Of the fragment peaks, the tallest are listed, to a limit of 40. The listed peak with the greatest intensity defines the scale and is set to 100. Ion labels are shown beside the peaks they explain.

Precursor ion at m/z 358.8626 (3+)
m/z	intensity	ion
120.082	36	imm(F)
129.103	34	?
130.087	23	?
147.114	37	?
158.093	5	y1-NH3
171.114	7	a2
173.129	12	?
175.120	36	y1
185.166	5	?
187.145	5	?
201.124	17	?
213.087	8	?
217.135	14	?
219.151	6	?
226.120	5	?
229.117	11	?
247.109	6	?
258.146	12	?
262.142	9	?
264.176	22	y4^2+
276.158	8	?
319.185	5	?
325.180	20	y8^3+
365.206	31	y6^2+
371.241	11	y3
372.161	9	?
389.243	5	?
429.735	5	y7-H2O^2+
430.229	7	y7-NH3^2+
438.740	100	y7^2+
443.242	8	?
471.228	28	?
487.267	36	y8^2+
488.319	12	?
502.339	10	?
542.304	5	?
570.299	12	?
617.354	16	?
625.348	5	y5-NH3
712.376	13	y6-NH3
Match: TPFSDRPVR
Conf.: almost certain, 99%
Molecular formula: C47H75N15O14
Monoisotopic mass: 1073.5618 Da
Precursor mass error: +3.9 ppm
Bonds covered: 6 of 8

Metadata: Sample species: Arabidopsis thaliana. Proteins were digested with trypsin. Instrument used: Q Exactive.